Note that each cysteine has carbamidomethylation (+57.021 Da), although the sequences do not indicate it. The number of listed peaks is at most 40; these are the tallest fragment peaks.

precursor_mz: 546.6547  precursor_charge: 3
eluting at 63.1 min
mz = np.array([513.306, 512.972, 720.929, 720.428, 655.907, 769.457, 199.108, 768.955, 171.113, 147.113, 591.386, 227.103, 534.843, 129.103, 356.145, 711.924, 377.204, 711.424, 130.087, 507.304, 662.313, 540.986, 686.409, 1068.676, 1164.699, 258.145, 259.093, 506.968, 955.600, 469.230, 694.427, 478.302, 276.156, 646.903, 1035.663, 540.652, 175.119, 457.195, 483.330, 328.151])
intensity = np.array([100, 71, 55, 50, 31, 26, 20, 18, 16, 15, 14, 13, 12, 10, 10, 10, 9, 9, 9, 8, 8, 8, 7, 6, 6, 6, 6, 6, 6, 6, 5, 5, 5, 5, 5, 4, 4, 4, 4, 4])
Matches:
#1 TPEEIIIRPLVTEK	secure, 99%
Modified residues: none
Calculated monoisotopic mass: 1636.9400 Da
Matched intensity: 92%
Bond coverage: 10 of 13
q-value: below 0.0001
Measured neutral mass: 1636.942 Da
Residues whose order the peaks leave open: I7-R8, P9-V11
Labelled peaks:
147.113  y1
276.156  y2
377.204  y3
686.409  y6
955.600  y8
478.302  y8^2
1068.676  y9
534.843  y9^2
591.386  y10^2
655.907  y11^2
720.428  y12^2
768.955  y13^2
512.972  y13^3
199.108  b2
328.151  b3
457.195  b4
129.103  y1-18
130.087  y1-17
258.145  y2-18
646.903  y11-18^2
711.424  y12-18^2
171.113  a2
540.652  parent-18^3
227.103  int. PE
259.093  int. EE
356.145  int. PEE
469.230  int. PEEI
513.306  y13^3+i
540.986  parent-18^3+i
711.924  y12-18^2+i
720.929  y12^2+i
769.457  y13^2+i

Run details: The biological source of the sample is Moorella thermoacetica ATCC 39073. The sample: strain: ATCC 39073. Proteins were digested with trypsin. MS instrument: Orbitrap Fusion Lumos | fragmentation: HCD.